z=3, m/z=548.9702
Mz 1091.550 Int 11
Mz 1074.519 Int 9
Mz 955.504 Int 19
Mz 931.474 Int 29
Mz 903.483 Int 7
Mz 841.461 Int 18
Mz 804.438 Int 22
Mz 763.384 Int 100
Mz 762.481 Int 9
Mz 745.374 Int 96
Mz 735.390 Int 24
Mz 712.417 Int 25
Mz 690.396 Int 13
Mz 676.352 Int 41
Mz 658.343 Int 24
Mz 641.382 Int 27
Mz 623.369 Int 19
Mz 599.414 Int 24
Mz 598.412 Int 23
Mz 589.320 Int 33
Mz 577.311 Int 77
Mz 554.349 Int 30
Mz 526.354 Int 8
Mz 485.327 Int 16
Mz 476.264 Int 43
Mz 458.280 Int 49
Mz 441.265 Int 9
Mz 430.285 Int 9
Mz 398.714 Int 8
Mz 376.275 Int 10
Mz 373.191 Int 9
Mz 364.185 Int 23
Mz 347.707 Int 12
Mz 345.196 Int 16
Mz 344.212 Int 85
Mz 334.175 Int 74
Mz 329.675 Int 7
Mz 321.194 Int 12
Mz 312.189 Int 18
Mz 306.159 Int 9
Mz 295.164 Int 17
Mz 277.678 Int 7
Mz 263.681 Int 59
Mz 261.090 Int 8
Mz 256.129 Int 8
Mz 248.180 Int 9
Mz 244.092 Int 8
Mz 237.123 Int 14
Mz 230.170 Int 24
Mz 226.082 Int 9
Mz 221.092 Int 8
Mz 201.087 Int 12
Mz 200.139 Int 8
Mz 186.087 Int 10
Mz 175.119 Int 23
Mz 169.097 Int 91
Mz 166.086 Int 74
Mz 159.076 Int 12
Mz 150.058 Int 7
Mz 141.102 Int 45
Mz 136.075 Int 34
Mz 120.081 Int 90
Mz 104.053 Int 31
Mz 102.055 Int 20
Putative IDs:
1. [TMT6plex]-NPISAENLTGLMR (0.99)
Mods: a TMT 6/10/11-plex tag on the N-terminus
Elemental formula: C67[13C]4H122N19[15N]O22S
Theoretical neutral mass: 1643.8868 Da
Error: +1.2 ppm
Bond coverage: 11 of 12
Protein: Adenylosuccinate lyase (DQK91_03255, A0A6P1ZMV8)
Species: Oceanidesulfovibrio marinus
Neutral mass: 1643.889 Da
Order not fixed by the main ion series: G10-L11
Matched peaks: 344.212 b1; 577.311 y5; 476.264 y4; 104.053 imm. M; 554.349 b3; 641.382 b4; 712.417 b5; 230.170 whole tag; 175.119 y1; 804.438 y7; 102.055 imm. E; 955.504 b7; 623.369 b4-H2O; 841.461 b6; 690.396 y6; 1091.550 y10; 306.159 y2; 441.265 b2; 1074.519 y10-NH3; 526.354 a3

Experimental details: The biological material was derived from Oceanidesulfovibrio marinus. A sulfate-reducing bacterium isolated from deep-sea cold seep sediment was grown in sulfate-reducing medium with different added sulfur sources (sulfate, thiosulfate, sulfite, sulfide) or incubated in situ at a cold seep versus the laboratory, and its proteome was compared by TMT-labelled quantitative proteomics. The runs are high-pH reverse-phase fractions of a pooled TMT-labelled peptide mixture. Conditions of this sample: run type: fraction series; strain: CS1; material: cells. Cleaved with trypsin. MS2 spectra: HCD, acquired on Q Exactive Plus.